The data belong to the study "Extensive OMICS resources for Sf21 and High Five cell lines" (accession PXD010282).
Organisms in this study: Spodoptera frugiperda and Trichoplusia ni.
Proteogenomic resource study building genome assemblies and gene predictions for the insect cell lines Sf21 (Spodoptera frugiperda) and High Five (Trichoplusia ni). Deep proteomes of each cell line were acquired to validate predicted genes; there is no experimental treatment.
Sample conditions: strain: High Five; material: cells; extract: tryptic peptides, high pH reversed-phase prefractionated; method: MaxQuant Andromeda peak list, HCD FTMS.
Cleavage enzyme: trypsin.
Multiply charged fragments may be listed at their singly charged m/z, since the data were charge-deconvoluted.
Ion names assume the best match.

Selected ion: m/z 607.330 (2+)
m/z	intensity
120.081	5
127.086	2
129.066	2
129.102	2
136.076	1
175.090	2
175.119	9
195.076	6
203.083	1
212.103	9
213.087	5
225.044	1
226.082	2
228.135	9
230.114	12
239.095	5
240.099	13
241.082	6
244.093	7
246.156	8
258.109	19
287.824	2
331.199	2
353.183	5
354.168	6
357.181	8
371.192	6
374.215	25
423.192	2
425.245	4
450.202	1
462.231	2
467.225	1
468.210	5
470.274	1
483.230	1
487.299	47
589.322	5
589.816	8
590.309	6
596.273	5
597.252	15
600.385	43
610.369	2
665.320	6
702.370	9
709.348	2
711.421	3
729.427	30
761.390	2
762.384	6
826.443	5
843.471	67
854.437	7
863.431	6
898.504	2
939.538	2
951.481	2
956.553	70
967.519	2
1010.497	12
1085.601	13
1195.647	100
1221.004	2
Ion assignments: y1 +R 175.119, y2 +A 246.156, y3 +Q 374.215, y4 +I 487.299, y5 +I 600.385, y6 +E 729.427, y7 +N 843.471, y8 +L 956.553, y9 +E 1085.601, b2 +QE 258.109, b3 +L 371.192, y4-NH3 470.274, y6-H2O 711.421, y7-NH3 826.443, b2-H2O 240.099, b2-NH3 241.082, b3-H2O 353.183, b3-NH3 354.168, b4-H2O 467.225, b4-NH3 468.210, b5-H2O 596.273, b5-NH3 597.252, b6-H2O 709.348, b8-NH3 951.481, a2 230.114, internal-NE-H2O 226.082, internal-LN 228.135, internal-NE 244.093
Interpretation: QELNEIIQAR - 0.99
Calculated mass: 1212.6463 Da; Intensity explained: 64%; Neutral mass: 1212.645 Da; Residues the ladder does not order: none